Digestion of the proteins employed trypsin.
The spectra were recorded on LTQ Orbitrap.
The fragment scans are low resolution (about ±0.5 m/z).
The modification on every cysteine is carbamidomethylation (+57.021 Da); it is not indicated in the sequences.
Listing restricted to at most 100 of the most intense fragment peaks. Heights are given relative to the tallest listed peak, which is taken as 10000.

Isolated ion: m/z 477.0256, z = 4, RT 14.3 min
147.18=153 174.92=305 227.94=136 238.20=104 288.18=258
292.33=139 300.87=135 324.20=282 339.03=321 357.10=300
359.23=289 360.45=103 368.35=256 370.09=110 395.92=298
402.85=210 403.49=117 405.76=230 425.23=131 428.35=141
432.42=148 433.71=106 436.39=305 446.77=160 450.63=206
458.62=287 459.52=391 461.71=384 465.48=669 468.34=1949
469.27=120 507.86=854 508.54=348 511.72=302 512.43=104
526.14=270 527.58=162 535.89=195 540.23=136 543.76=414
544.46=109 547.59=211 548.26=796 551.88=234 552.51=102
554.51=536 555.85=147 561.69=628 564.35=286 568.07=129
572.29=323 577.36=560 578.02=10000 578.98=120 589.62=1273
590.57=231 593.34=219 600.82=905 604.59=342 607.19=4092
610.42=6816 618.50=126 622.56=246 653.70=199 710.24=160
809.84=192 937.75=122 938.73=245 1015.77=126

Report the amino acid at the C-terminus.
R = arginine.

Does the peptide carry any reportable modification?
None to report.

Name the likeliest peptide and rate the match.
1. SSAQIIKYPIITDKATR (very high, 99%)

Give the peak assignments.
507.86 y9²⁺; 589.62 y10²⁺ +Y; 600.82 y16-H2O³⁺; 357.10 b4-NH3; 578.02 y15³⁺ or b16³⁺

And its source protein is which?
Large ribosomal subunit protein uL23c (rpl23, A0T0I0), residues 10 to 26.

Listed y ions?
y9 and y10.

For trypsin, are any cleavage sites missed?
Cleavage did not occur after K7 and K14; the total is 2.

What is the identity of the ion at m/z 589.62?
m/z 589.62 = y10²⁺; the last 10 residues (YPIITDKATR), charge 2+.